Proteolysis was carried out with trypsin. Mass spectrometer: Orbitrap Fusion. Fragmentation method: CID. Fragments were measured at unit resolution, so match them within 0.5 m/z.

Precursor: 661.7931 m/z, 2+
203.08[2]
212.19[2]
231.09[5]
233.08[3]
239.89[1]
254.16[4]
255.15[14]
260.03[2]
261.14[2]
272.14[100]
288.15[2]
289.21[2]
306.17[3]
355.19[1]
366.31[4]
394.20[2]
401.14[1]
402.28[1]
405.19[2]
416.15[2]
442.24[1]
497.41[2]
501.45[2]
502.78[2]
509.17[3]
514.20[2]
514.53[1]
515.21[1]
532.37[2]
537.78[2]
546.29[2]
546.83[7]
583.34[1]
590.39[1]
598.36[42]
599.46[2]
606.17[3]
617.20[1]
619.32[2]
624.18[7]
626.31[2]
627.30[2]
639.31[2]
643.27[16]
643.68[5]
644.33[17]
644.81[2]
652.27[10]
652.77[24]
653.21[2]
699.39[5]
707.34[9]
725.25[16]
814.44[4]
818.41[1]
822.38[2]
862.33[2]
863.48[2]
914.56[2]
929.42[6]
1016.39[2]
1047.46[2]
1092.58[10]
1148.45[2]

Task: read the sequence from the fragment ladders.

Since the precursor at m/z 661.7931 has charge 2+, its neutral mass is 1321.572 Da.

The y series goes from the C-terminus, and its starting value is water plus a proton (19.018):
y(n) 501.45: +482.43 = a gap (residues unknown)
y(n) 598.36: +96.91 = P
y(n) 699.39: +101.03 = T
y(n) 814.44: +115.05 = D
y(n) 929.42: +114.98 = D
y(n) 1092.58: +163.16 = Y
Last y ion to MH+: 230.00 = a gap, perhaps D + D, or E + T, or M + V

The b series is read from the N-terminus and starts from a proton (1.007):
b2 231.09: +230.08 = a gap, perhaps D + D, or E + T, or M + V
b3 394.20: +163.11 = Y
b4 509.17: +114.97 = D
b5 624.18: +115.01 = D
b6 725.25: +101.07 = T
b(n) 1047.46: +322.21 = a gap (residues unknown)
b(n) 1148.45: +100.99 = T
Final b -> MH+ less water: 156.12 = R

Between the cleavages of b 1047.46 and y 501.45, by the precursor mass: 225.32 = a gap, perhaps K/Q + P

From these steps alone: (230.08 Da)YDDTP(225.32 Da)TR.

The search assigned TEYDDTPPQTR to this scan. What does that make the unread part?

Gap 230.08 -> TE (230.090)
Gap 225.32 -> PQ (225.111)
The whole peptide comes to 1321.579 Da, against 1321.572 measured.

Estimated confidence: secure
Labelled peaks: 501.45 is y4, 598.36 is y5, 699.39 is y6, 814.44 is y7, 929.42 is y8, 1092.58 is y9, 546.83 is y9++, 231.09 is b2, 394.20 is b3, 509.17 is b4, 624.18 is b5, 725.25 is b6, 1047.46 is b9, 1148.45 is b10, 537.78 is y9-H2O++, 606.17 is b5-H2O, 707.34 is b6-H2O, 366.31 is a3, 652.77 is prec-H2O++, 599.46 is y5 M+1